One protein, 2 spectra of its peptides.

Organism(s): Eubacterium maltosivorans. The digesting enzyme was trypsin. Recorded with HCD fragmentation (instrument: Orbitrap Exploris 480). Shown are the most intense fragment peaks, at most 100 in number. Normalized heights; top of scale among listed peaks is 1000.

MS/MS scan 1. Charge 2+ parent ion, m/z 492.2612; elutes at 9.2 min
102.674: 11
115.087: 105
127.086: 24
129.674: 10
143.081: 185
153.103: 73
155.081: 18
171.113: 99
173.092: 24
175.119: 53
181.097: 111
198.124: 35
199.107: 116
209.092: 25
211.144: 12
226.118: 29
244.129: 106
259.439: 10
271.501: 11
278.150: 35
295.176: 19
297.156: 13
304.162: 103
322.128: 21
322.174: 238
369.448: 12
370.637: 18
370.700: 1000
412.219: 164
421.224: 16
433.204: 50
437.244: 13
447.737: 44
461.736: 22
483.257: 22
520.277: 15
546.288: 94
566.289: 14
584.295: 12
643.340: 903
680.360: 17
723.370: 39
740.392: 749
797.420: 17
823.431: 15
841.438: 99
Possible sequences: {"AATPPIEER": "confident, 99%"}
Annotated peaks: 115.09 is a2, 143.08 is b2, 155.08 is int(AT-H2O), 171.11 is int(TP-CO), 173.09 is int(AT), 175.12 is y1, 181.10 is int(TP-H2O), 199.11 is int(TP), 211.14 is int(PI), 226.12 is b3-H2O, 244.13 is b3, 304.16 is y2, 322.17 is y5++, 370.70 is y6++, 412.22 is y7-H2O++, 421.22 is y7++, 433.20 is y3, 447.74 is y8-H2O++, 483.26 is prec-H2O++, 546.29 is y4, 643.34 is y5, 680.36 is b7, 723.37 is y6-NH3, 740.39 is y6, 823.43 is y7-H2O, 841.44 is y7

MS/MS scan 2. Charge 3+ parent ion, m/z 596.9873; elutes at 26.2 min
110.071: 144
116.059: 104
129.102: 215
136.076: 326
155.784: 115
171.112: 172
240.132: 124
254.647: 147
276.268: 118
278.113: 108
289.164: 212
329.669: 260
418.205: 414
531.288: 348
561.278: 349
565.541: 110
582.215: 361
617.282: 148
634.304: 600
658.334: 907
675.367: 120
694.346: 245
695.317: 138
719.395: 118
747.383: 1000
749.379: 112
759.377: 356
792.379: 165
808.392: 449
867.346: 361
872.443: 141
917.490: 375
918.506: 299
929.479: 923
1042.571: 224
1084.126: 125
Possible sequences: {"KPMYNILGITPHNYK": "confident, 99%"}
Annotated peaks: 110.07 is Imm-H, 129.10 is y1-H2O, 136.08 is Imm-Y, 171.11 is int(LG), 278.11 is int(YN), 329.67 is y5++, 561.28 is y4, 617.28 is b5-NH3, 634.30 is b5, 658.33 is y5, 719.40 is a6, 747.38 is b6, 759.38 is y6, 917.49 is b8, 929.48 is y8, 1042.57 is y9
Likely interfering peptide: HEEADLDGLNYLENR, 3+, precursor 596.61. Ions: 289.16 is y2, 418.21 is y3, 531.29 is y4, 582.22 is b5, 808.39 is y6, 867.35 is b8

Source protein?
Trimethylamine methyltransferase (CPZ25_014175, A0A2A5TIU4).

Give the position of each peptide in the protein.
KPMYNILGITPHNYK (163-177), AATPPIEER (440-448).

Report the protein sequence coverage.
24 of 484 amino acid residues (5%).